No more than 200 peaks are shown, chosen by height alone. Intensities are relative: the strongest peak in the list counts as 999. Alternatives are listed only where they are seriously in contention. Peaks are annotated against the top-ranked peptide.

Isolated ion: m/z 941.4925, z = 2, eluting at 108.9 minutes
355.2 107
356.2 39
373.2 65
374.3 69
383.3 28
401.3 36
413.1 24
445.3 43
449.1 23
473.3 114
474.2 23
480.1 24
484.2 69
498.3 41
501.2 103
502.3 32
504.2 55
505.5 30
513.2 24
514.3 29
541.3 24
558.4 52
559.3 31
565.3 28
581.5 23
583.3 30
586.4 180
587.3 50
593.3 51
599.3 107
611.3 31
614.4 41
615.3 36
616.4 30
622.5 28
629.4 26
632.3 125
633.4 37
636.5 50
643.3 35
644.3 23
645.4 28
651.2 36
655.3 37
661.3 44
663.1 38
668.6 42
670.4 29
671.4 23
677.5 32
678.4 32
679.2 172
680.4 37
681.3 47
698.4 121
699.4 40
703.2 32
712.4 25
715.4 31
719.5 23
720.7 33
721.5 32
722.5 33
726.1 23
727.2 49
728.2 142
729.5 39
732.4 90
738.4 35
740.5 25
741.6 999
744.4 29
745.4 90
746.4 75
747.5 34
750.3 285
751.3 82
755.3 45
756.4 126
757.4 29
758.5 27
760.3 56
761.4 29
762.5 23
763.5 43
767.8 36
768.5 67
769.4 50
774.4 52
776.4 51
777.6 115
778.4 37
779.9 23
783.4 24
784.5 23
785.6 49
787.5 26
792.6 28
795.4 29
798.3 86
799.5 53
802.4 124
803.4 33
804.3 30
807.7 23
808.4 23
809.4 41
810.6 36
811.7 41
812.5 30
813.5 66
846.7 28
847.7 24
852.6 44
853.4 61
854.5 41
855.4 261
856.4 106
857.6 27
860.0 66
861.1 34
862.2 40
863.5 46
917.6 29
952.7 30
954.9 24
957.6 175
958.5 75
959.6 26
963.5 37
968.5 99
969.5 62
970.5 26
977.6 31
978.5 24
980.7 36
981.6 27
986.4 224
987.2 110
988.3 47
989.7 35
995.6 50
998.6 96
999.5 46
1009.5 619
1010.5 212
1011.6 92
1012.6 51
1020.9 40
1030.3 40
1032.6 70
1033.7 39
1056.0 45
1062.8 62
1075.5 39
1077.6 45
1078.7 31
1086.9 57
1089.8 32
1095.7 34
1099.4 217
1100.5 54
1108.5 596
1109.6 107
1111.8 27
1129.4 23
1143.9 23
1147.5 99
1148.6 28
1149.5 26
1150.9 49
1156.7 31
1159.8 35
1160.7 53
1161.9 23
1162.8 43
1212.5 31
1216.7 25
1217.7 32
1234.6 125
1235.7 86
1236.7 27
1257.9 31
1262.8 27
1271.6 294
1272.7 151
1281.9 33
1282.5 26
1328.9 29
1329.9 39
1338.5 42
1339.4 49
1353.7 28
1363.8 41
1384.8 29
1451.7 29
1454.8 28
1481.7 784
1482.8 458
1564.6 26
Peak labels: 355.2 -> y3 | 484.2 -> y4 | 498.3 -> b5 | 583.3 -> a6 | 593.3 -> b6-H2O | 599.3 -> y5 | 611.3 -> b6 | 728.2 -> y6 | 732.4 -> y13-H2O 2+ | 741.6 -> y13 2+ | 756.4 -> b7-H2O | 757.4 -> b7-H2O M+1 | 774.4 -> b7 | 855.4 -> b8-H2O | 856.4 -> b8-H2O M+1 | 968.5 -> b9-H2O | 969.5 -> b9-H2O M+1 | 1009.5 -> y9 | 1010.5 -> y9 M+1 | 1108.5 -> y10 | 1109.6 -> y10 M+1 | 1271.6 -> y11 | 1272.7 -> y11 M+1 | 1481.7 -> y13 | 1482.8 -> y13 M+1
ID: ETGIPLYVLPAEDEHAK (confidence 90%)
Elemental formula: C85H132N20O28
Bonds covered: 9 of 16
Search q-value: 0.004
Taxon: Bdellovibrio bacteriovorus
Observed mass: 1880.970 Da

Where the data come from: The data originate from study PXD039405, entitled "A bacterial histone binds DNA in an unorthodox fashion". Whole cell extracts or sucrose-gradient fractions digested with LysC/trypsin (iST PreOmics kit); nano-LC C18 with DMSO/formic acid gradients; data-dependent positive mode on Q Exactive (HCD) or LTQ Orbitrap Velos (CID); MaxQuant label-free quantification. Recorded for this sample: organism: Bdellovibrio bacteriovorus; material: cells; extract: sucrose gradient top fraction (soluble cytosolic proteins); method: LTQ Orbitrap Velos, CID, 120 min stepped gradient. Enzyme: trypsin. Fragmentation used: CID. Low-resolution MS/MS; allow 0.5 m/z on fragment masses.